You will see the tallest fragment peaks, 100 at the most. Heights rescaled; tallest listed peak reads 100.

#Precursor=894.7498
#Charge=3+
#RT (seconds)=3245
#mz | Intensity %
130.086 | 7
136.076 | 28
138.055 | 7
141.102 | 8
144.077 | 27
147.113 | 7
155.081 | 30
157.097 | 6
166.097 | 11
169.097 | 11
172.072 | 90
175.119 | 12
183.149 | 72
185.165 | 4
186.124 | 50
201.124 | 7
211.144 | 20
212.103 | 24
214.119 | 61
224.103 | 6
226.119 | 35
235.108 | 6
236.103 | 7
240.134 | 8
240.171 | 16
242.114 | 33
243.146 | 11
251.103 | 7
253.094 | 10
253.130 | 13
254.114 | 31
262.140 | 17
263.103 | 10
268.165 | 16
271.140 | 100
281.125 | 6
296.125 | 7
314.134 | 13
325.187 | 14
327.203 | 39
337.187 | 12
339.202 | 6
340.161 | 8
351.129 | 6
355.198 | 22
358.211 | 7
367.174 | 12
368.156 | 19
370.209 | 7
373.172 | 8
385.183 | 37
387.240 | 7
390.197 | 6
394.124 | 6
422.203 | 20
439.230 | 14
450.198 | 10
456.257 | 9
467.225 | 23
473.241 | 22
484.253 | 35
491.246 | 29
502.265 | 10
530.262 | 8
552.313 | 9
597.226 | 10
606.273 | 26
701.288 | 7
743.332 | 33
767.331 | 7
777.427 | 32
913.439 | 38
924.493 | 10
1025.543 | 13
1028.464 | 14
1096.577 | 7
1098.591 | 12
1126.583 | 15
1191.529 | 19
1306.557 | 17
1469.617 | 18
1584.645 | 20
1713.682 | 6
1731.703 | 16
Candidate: NGVNVISGPIFDYDYDGLHDTQDK 99%
Molecular formula: C118H172N30O42
Theoretical neutral mass: 2681.2245 Da
Matched intensity: 74%
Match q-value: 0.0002
Taxon: Equus caballus
Precursor neutral mass: 2681.228 Da
Assigned peaks:
ion	m/z
b_3	271.140
b_2	172.072
internal PI-CO	183.149
internal VN	214.119
internal VN-CO	186.124
internal NVI	327.203
y_8	913.439
b_4	385.183
b_5	484.253
y_6	743.332
internal SGP	242.114
b_3-NH3	254.114
internal GP	155.081
y_4	491.246
imm(Y)	136.076
a_2	144.077
y_5	606.273
b_5-NH3	467.225
internal ISGP	355.198
y_4-H2O	473.241
y_13	1584.645
internal PI	211.144
y_10	1191.529
b_4-NH3	368.156
y_12	1469.617
y_11	1306.557
y_2	262.140
internal GPI	268.165
y_14	1731.703
y_9	1028.464
b_3-H2O	253.130
b_11	1098.591
b_4-H2O	367.174
a_3	243.146
internal FD	263.103
internal HD	253.094
a_5	456.257
y_3-NH3	373.172
internal IS	201.124
internal PIF	358.211
internal GVNV	370.209
y_1	147.113
y_1-NH3	130.086
internal FD-CO	235.108
internal GV	157.097
internal SGP-H2O	224.103
internal DYD	394.124
y_3	390.197

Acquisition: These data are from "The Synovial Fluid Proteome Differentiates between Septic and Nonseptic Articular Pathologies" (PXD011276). The sample originates from Equus caballus. Synovial fluid treated with hyaluronidase, low-abundance proteins enriched with ProteoMiner beads, on-bead trypsin digestion with RapiGest; nano-LC C18 2 h gradient, Q Exactive HF positive DDA top12 HCD; Progenesis QI label-free quantification. Experimental condition: material: synovial fluid; health: osteoarthritis; extract: ProteoMiner low-abundance protein enrichment, on-bead tryptic digest. Protein digestion was performed with trypsin.